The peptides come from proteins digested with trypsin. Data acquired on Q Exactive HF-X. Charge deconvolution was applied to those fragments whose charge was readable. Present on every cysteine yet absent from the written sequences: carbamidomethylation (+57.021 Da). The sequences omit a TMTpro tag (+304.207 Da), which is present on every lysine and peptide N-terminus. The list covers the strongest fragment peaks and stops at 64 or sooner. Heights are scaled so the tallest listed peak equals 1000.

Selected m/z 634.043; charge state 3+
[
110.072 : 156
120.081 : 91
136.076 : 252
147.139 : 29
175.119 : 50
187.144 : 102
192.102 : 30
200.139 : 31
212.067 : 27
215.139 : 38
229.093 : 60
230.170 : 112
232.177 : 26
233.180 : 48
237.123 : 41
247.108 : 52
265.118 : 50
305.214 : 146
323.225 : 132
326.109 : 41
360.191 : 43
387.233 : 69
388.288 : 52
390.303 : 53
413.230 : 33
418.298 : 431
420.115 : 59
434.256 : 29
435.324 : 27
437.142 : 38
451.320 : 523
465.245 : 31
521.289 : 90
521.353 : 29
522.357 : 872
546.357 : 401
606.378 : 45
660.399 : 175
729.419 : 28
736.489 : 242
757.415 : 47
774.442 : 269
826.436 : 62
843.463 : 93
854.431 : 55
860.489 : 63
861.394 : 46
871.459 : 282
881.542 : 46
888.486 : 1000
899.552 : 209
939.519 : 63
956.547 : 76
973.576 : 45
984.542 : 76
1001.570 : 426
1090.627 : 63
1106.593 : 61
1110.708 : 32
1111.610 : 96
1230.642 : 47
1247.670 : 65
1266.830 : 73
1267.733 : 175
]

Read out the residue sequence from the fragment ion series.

Neutral mass 1899.107 Da (precursor m/z 634.043, 3+).

y-ion ladder, read starting at the C-terminus, from H2O plus a proton (19.018):
y1 451.320: +432.302 = K(+304.21)
y2 522.357: +71.037 = A
y4 736.489: +214.132 = a gap consistent with L/I + T
y5 899.552: +163.063 = Y
Difference between MH+ and the last y ion: 1000.56 = unidentified residues

b series, N-terminal end first, starting from the mass of a proton (1.007):
b1 418.298: +417.291 = L/I with the terminal +304.21
b2 546.357: +128.059 = Q
b3 660.399: +114.042 = N
b4 774.442: +114.043 = N
b5 888.486: +114.044 = N
b6 1001.570: +113.084 = L/I

Reading, N- to C-terminus: LQNNNLY<214.132>AK (unresolved stretches are given as masses). Each L may be isoleucine.

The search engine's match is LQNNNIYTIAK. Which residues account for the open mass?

- TI: calculated 214.132, observed 214.132
Its calculated mass is 1899.107 Da, and the precursor gives 1899.107.

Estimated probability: 0.99
Peak assignments: 451.32 = y1 | 522.36 = y2 | 736.49 = y4 | 899.55 = y5 | 418.30 = b1 | 546.36 = b2 | 660.40 = b3 | 774.44 = b4 | 888.49 = b5 | 1001.57 = b6 | 881.54 = y5-H2O | 757.42 = b4-NH3 | 871.46 = b5-NH3 | 984.54 = b6-NH3 | 1247.67 = b8-H2O | 390.30 = a1 | 860.49 = a5 | 973.58 = a6 | 187.14 = internal TI-CO | 215.14 = internal TI | 229.09 = internal NN | 237.12 = internal YT-CO | 247.11 = internal YT-H2O | 265.12 = internal YT | 136.08 = immonium Y | 305.21 = cleaved tag